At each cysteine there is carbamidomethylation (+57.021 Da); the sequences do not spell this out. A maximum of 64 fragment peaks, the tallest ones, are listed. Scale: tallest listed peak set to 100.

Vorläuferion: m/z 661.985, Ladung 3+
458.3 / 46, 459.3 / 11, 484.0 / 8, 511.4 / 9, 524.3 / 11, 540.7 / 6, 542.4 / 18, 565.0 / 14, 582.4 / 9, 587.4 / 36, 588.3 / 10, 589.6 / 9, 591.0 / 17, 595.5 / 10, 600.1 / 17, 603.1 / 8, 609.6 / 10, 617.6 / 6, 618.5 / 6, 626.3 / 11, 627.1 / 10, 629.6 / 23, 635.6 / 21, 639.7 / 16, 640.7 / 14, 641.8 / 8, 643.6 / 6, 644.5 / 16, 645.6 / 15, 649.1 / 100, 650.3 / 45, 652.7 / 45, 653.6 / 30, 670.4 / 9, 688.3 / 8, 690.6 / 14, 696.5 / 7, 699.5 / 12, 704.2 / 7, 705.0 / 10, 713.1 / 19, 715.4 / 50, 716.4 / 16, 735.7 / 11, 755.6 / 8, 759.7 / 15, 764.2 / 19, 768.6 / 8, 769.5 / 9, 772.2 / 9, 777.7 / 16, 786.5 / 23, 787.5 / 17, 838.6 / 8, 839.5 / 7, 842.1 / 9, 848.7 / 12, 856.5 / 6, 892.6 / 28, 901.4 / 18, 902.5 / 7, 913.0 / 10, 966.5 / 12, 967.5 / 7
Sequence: EATEEQPAKVDAGAEPWR - 99%
Calculated mass: 1982.9334 Da | Matched intensity: 50% | Cleavages seen: 11 of 17 | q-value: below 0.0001 | Observed mass: 1982.933 Da
What each peak is: y3 = 458.3; y3 isotope = 459.3; b10^2 = 542.4; y10^2 = 565.0; y4 = 587.4; y4 isotope = 588.3; b11^2 = 600.1; b12^2 = 635.6; y12^2 = 649.1; b6 = 688.3; b14^2 = 699.5; y13^2 = 713.1; y6 = 715.4; y6 isotope = 716.4; b15^2 = 764.2; y14^2 = 777.7; y7 = 786.5; y15^2 = 842.1; b8 = 856.5; y16^2 = 892.6; y8 = 901.4; y8 isotope = 902.5; b9-H2O = 966.5

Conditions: Species: Magallana gigas. The proteins were cleaved with trypsin. Fragment m/z values are accurate only to about 0.5.